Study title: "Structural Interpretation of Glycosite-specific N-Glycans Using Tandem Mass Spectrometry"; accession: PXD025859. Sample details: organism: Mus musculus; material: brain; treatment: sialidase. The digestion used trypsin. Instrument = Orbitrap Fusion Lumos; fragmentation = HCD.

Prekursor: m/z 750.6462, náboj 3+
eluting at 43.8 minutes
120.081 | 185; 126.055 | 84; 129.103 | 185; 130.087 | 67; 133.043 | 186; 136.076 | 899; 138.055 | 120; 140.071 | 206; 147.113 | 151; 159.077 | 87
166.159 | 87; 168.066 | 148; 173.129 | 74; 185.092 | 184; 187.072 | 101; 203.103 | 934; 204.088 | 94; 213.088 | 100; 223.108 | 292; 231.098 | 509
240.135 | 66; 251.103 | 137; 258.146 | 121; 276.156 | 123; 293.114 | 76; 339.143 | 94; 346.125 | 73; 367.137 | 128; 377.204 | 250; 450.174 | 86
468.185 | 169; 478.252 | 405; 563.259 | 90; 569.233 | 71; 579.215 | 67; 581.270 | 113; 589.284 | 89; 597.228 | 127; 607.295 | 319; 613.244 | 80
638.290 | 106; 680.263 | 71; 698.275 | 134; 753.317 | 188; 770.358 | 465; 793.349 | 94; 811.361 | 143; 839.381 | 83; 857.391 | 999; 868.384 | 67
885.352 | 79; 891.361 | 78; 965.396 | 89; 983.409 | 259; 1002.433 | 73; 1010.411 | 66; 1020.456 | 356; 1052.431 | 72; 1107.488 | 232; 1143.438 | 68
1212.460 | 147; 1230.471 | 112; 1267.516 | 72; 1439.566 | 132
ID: TEDGGHTLGDC(cam)SYSYETTEK
Confidence in the match: almost certain
Molecular formula: C92H136N24O40S | Precursor error: +4.5 ppm | Organism: Mus musculus | Order not fixed by the main ion series: T1-E2, G4-H6
Marked peaks:
129.103	y1-H2O
130.087	y1-NH3
133.043	imm C(cam)
136.076	imm Y
147.113	y1
203.103	a2
213.088	b2-H2O
223.108	internal SY-CO
231.098	b2
251.103	internal SY
258.146	y2-H2O
276.156	y2
293.114	internal YE
346.125	b3
367.137	internal DGGH
377.204	y3
478.252	y4
569.233	a6
579.215	b6-H2O
589.284	y5-H2O
597.228	b6
607.295	y5
680.263	b7-H2O
698.275	b7
770.358	y6
793.349	b8-H2O
811.361	b8
839.381	y7-H2O
857.391	y7
868.384	b9
965.396	b10-H2O
983.409	b10
1010.411	y18^2+
1020.456	y8
1107.488	y9
1143.438	b11
1212.460	b12-H2O
1230.471	b12
1267.516	y10
1439.566	y12